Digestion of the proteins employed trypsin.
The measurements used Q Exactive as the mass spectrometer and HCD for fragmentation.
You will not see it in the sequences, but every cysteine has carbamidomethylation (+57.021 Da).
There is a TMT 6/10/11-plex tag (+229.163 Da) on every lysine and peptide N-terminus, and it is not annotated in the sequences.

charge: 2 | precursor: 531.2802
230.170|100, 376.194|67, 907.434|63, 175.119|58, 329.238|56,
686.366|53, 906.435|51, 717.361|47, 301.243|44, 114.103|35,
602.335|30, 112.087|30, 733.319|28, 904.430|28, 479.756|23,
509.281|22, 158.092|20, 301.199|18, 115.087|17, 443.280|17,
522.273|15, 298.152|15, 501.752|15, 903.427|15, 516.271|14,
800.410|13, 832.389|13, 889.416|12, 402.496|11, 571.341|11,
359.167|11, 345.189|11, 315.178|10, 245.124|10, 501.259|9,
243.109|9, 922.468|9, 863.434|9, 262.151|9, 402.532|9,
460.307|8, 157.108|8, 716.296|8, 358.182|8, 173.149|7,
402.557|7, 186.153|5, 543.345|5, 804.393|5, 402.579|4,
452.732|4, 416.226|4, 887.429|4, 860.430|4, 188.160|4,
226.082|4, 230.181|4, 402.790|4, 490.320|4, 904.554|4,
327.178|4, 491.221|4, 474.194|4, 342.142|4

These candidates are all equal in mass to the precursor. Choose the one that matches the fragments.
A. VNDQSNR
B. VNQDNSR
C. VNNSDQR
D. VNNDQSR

The answer is VNQDNSR, option B. Matching the b and y ions to the spectrum gives 7 for A, 10 for B, 5 for C and 7 for D.

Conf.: 99%
Peaks accounted for:
112.087 → imm R-NH3
157.108 → y1-H2O
158.092 → y1-NH3
175.119 → y1
230.170 → tag ion
245.124 → y2-NH3
262.151 → y2
301.243 → a1
329.238 → b1
358.182 → y3-H2O
359.167 → y3-NH3
376.194 → y3
443.280 → b2
474.194 → y4-NH3
491.221 → y4
522.273 → precursor-H2O²⁺
543.345 → a3
571.341 → b3
686.366 → b4
716.296 → y6-NH3
733.319 → y6
800.410 → b5